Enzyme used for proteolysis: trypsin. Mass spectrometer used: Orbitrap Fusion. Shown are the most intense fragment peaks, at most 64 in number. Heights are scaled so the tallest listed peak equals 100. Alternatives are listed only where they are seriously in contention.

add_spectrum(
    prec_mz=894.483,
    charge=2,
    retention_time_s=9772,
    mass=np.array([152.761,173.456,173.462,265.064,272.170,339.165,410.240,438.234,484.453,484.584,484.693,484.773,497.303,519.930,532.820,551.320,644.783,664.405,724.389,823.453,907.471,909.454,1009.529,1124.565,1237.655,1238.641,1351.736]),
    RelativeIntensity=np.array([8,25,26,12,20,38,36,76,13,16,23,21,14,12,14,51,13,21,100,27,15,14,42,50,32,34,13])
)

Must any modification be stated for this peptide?
Yes (cyclisation to pyroglutamate on the N-terminus).

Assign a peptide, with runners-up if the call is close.
(pyro)-QGIGVILDWVPAHFPR (secure)

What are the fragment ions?
724.389 [y6+]; 438.234 [b5+]; 551.320 [b6+]; 1124.565 [y9+]; 1009.529 [y8+]; 339.165 [b4+]; 410.240 [a5+]; 1237.655 [y10+]; 823.453 [y7+]; 664.405 [b7+]; 272.170 [y2+]; 1351.736 [b13-H2O+]

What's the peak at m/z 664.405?
Ion b7+ is the peak at m/z 664.405: the first 7 residues (QGIGVIL), charge 1+.